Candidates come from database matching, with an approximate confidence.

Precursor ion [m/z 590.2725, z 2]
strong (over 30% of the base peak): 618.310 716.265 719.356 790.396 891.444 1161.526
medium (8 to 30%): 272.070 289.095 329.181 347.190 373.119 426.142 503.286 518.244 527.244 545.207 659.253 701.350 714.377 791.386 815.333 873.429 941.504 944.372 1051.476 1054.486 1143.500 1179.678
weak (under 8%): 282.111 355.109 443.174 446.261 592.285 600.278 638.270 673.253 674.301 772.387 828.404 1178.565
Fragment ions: y7 at 719.356, y9 at 891.444, y8 at 790.396, y6 at 618.310, b7-H2O at 716.265, y5 at 503.286, b3-NH3 at 373.119, b8-H2O at 815.333, y10 at 1051.476, y3-H2O at 329.181, b2-NH3 at 272.070, b2 at 289.095, y3 at 347.190, b6-H2O at 659.253, b5-NH3 at 545.207, y7-H2O at 701.350, y9-H2O at 873.429, b9-H2O at 944.372, y8-H2O at 772.387, y4 at 446.261, b4-H2O at 443.174
Candidates, best first: {"QC(+57.02)TATDGVEAK": "99%"}
Theoretical neutral mass: 1178.5238 Da; Precursor mass error: +5.7 ppm; Share of listed intensity explained: 68%; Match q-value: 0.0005; Observed mass: 1178.530 Da; Order taken from the database: E9-K11

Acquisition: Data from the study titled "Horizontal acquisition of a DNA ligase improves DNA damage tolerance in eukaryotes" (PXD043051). Sample organism: Adineta vaga. Experimental condition: material: whole animal soluble protein extract. Protease: trypsin. The mass spectrometer was timsTOF Pro.